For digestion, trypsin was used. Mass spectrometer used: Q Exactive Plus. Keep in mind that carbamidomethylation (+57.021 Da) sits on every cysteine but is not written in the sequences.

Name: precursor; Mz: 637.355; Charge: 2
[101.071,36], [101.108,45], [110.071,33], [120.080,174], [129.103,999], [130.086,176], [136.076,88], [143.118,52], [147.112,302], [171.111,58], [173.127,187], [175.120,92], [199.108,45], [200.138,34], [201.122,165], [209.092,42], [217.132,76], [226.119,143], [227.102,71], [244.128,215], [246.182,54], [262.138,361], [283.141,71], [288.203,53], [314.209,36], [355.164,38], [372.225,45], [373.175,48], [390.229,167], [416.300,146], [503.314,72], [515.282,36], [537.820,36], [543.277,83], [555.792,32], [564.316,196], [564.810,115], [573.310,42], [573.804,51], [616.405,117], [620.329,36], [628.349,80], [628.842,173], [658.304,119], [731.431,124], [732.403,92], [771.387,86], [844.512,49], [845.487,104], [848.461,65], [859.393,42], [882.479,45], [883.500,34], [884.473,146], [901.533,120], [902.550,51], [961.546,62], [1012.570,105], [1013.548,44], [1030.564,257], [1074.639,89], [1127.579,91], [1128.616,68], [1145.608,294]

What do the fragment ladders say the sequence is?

The precursor at m/z 637.355, charge 2+, has a neutral mass of 1272.695 Da.

y fragments, read from the C-terminus, starting with one water and one proton (19.018):
y1 147.112: +128.094 = K
y2 262.138: +115.026 = D
y3 390.229: +128.091 = K
y4 503.314: +113.085 = L/I
y5 616.405: +113.091 = L/I
y6 731.431: +115.026 = D
y7 844.512: +113.081 = L/I
y8 901.533: +57.021 = G
y9 1030.564: +129.031 = E
y10 1145.608: +115.044 = D
The gap from the last y ion to the whole peptide (MH+) is 128.09, which corresponds to K

b series | from N-terminus | start H+ (1.007):
b2 244.128: +243.121 = a gap that could be D + K, or G + W, or R + S
b3 373.175: +129.047 = E
b5 543.277: +170.102 = a gap that could be A + V, or G + L/I
b6 658.304: +115.027 = D
b7 771.387: +113.083 = L/I
b8 884.473: +113.086 = L/I
b9 1012.570: +128.097 = K
b10 1127.579: +115.009 = D
From the last b ion to the whole peptide (MH+ - H2O): 128.11 = K

Matched to KDEGIDLLKDK, 1272.693 Da calc. The ladders do not distinguish L from I.

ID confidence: near certain
Ions assigned: 129.103 [y1-H2O]; 262.138 [y2]; 147.112 [y1]; 1145.608 [y10]; 1030.564 [y9]; 244.128 [b2]; 130.086 [y1-NH3]; 628.842 [p-NH3^2]; 390.229 [y3]; 884.473 [b8]; 226.119 [b2-H2O]; 731.431 [y6]; 901.533 [y8]; 658.304 [b6]; 616.405 [y5]; 1012.570 [b9]; 1127.579 [b10]; 771.387 [b7]; 543.277 [b5]; 628.349 [p-H2O^2]; 503.314 [y4]; 227.102 [b2-NH3]; 171.111 [int GI]; 143.118 [int GI-CO]; 844.512 [y7]; 373.175 [b3]; 372.225 [y3-H2O]; 101.108 [a1]; 1013.548 [y9-NH3]; 573.310 [y10^2]; 355.164 [b3-H2O]; 515.282 [a5]; 555.792 [b10-NH3^2]
Another precursor seems to contribute: FPGQLNSDLRK/2 at m/z 637.85, with 416.300 [y3]; 732.403 [y6]; 845.487 [y7]; 859.393 [b8]